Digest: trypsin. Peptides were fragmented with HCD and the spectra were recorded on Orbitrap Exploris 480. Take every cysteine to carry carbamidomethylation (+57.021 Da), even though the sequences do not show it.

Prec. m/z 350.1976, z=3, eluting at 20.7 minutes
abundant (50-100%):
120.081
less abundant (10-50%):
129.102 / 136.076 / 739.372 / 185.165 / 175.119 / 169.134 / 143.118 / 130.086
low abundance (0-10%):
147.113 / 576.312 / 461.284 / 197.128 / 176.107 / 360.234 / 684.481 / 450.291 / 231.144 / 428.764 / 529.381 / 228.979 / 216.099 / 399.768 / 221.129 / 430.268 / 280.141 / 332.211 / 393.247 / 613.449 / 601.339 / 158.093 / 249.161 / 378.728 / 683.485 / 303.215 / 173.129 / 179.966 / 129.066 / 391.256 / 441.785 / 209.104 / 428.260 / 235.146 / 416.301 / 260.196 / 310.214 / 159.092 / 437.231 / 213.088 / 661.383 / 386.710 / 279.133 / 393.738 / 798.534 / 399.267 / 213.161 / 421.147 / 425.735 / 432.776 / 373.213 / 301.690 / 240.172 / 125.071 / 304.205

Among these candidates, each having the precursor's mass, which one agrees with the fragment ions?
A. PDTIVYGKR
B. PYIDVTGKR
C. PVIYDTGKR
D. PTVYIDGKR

C fits best.

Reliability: 99%
Interpreted peaks:
ion	m/z
imm(Y)	136.08
y6	739.37
y1	175.12
a2	169.13
y5	576.31
y4	461.28
b2	197.13
y3	360.23
y4 2+	231.14
y5-NH3 2+	280.14
y1-NH3	158.09
y2	303.22
b3	310.21